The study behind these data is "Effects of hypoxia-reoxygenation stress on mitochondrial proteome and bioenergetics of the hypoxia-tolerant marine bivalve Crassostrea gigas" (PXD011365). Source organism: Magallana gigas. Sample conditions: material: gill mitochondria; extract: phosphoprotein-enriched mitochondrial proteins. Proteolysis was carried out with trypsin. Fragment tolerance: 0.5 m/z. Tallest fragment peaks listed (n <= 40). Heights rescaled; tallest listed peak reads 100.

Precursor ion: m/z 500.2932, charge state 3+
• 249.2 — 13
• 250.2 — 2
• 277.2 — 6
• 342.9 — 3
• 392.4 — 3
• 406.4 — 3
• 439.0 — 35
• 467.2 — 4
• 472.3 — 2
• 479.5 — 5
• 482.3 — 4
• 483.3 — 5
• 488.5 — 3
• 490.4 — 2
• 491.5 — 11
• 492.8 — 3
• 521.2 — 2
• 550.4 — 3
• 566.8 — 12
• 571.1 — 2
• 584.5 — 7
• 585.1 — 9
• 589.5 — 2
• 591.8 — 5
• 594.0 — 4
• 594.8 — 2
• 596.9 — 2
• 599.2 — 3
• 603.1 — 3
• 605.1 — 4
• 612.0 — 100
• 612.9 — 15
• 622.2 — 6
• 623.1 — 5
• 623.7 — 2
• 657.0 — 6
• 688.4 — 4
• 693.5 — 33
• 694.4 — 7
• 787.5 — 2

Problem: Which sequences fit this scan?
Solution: LYGQHLVTDVIIK
Posterior probability: 99%
Alternatives: none

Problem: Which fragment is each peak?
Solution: 249.2 [a2] | 277.2 [b2] | 406.4 [b7++] | 472.3 [y4] | 599.2 [b5] | 612.0 [y11++] | 688.4 [y6] | 693.5 [y12++] | 787.5 [y7]